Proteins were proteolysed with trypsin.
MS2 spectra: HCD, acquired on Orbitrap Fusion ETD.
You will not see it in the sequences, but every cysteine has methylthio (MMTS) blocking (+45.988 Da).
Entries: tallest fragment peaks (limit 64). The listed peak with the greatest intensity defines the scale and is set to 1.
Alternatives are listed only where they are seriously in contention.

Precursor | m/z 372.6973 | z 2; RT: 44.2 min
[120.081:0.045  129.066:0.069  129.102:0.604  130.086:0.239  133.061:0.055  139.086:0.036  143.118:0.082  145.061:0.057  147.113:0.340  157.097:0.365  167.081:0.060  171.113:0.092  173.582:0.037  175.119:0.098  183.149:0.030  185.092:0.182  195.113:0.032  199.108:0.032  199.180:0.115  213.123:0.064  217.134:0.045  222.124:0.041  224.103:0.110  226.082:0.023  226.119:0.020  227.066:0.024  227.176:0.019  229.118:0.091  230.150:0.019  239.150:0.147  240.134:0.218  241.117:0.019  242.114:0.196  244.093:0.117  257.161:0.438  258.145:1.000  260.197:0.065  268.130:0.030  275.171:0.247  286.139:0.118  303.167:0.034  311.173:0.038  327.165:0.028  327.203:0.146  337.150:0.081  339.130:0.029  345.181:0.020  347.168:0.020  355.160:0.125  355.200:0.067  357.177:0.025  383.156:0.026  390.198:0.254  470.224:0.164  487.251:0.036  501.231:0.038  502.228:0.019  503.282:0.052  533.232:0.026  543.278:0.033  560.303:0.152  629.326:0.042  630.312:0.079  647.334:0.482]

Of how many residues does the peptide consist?
Number of residues: 7.

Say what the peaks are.
147.11: y1 | 275.17: y2 | 390.20: y3 | 503.28: y4 | 560.30: y5 | 647.33: y6 | 185.09: b2 | 242.11: b3 | 355.20: b4 | 470.22: b5 | 129.10: y1-H2O | 130.09: y1-NH3 | 257.16: y2-H2O | 258.15: y2-NH3 | 543.28: y5-NH3 | 629.33: y6-H2O | 630.31: y6-NH3 | 167.08: b2-H2O | 224.10: b3-H2O | 157.10: a2 | 327.20: a4 | 143.12: internal GL-CO | 145.06: internal SG | 171.11: internal GL | 229.12: internal LD | 244.09: internal DQ | 286.14: internal GLD | 357.18: internal LDQ

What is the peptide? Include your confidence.
PSGLDQK - very high

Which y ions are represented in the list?
y1, y2, y3, y4, y5 and y6.